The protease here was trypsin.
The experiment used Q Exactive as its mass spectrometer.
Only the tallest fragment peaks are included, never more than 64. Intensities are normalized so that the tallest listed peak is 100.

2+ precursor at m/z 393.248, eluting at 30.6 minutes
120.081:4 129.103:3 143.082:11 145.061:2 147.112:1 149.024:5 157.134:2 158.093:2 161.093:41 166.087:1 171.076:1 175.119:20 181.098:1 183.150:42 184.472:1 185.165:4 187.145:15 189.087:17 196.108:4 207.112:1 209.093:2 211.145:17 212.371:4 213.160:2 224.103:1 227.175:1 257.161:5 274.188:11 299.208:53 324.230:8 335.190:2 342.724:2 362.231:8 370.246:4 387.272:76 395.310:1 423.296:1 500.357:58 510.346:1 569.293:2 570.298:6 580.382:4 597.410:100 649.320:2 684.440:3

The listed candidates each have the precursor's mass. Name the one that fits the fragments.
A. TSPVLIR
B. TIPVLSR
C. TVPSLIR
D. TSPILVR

It's D: TSPILVR.

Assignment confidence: 0.99
Explained peaks:
  158.093 y_1-NH3
  161.093 a_2
  171.076 b_2-H2O
  175.119 y_1
  183.150 int PI-CO
  185.165 int LV-CO
  189.087 b_2
  211.145 int PI
  213.160 int LV
  227.175 int IL
  257.161 y_2-NH3
  274.188 y_2
  299.208 y_5++
  324.230 int PIL
  342.724 y_6++
  370.246 y_3-NH3
  387.272 y_3
  423.296 int PILV
  500.357 y_4
  580.382 y_5-NH3
  597.410 y_5
  684.440 y_6